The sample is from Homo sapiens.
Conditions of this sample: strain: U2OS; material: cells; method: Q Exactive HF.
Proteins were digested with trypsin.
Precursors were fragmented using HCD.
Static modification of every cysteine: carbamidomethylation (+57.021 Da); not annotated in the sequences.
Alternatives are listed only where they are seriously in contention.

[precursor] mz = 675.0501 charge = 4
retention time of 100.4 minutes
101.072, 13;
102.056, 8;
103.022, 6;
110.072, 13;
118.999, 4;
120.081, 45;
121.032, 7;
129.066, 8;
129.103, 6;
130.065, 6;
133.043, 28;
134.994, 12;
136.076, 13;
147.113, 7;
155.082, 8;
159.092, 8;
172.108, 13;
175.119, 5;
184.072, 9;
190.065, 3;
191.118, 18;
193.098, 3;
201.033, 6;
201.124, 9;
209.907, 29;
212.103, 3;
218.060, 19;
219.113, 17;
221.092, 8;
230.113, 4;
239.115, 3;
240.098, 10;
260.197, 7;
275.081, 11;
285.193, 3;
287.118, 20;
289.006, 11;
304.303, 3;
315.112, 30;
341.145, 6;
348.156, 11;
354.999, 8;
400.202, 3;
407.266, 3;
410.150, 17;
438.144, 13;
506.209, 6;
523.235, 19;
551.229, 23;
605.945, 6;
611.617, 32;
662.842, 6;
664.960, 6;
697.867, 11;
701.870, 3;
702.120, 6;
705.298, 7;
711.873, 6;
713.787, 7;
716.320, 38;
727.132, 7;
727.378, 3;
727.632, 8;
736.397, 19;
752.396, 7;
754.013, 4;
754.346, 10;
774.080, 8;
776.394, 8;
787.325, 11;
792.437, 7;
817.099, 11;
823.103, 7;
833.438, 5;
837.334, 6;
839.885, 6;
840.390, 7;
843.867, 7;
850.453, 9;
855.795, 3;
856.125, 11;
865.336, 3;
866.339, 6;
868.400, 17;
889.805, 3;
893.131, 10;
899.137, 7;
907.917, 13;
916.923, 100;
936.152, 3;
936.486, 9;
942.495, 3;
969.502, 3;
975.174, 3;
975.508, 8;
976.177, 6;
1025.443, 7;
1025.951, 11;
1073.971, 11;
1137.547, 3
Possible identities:
1. GCGYLPGCPGSN[Deamidated]GFHNNDTFHFLK (75%)
2. GCGYLPGCPGSNGFHN[Deamidated]NDTFHFLK (15%)
3. GCGYLPGCPGSNGFHNN[Deamidated]DTFHFLK (10%)
The doubt is over which residue is modified.
Protein: Urokinase plasminogen activator surface receptor (PLAUR, Q03405) | Location: 168-191 | Organism: Homo sapiens
Peak assignments for the leading candidate: 110.072 -> imm H | 120.081 -> imm F | 129.103 -> y1-18 | 133.043 -> imm C(cam) | 136.076 -> imm Y | 147.113 -> y1 | 190.065 -> a2 | 218.060 -> b2 | 260.197 -> y2 | 275.081 -> b3 | 315.112 -> PGC internal | 407.266 -> y3 | 410.150 -> a4 | 438.144 -> b4 | 523.235 -> a5 | 551.229 -> b5 | 611.617 -> y16^3 | 664.960 -> y17^3 | 705.298 -> b7 | 716.320 -> y19^3 | 754.013 -> y20^3 | 792.437 -> y6 | 837.334 -> a8 | 839.885 -> y14^2 | 840.390 -> y14^2 isotope | 865.336 -> b8 | 868.400 -> y15^2 | 907.917 -> y16-18^2 | 916.923 -> y16^2 | 1025.443 -> y18^2 | 1025.951 -> y18^2 isotope | 1073.971 -> y19^2